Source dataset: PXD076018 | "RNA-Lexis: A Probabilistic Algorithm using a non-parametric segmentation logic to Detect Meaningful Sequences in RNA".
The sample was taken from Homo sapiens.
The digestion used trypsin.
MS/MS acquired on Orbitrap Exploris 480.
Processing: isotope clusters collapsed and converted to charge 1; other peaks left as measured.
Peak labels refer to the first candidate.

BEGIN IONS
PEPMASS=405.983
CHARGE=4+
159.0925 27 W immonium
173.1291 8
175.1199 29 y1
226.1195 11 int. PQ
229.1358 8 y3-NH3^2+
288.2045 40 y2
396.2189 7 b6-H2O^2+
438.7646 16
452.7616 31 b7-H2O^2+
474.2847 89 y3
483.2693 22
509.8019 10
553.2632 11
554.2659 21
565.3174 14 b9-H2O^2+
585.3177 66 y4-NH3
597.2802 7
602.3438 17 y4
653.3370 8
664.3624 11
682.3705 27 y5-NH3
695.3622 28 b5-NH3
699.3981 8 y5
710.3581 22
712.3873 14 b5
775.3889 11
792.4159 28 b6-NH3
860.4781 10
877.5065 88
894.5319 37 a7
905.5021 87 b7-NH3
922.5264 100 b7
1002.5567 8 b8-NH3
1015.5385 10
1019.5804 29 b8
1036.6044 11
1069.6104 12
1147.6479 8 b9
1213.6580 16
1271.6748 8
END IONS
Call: (cam)-QKQNRPIPQWIR (uncertain) / QK(cam)QNRPIPQWIR (outside chance)
Neutral mass: 1619.903 Da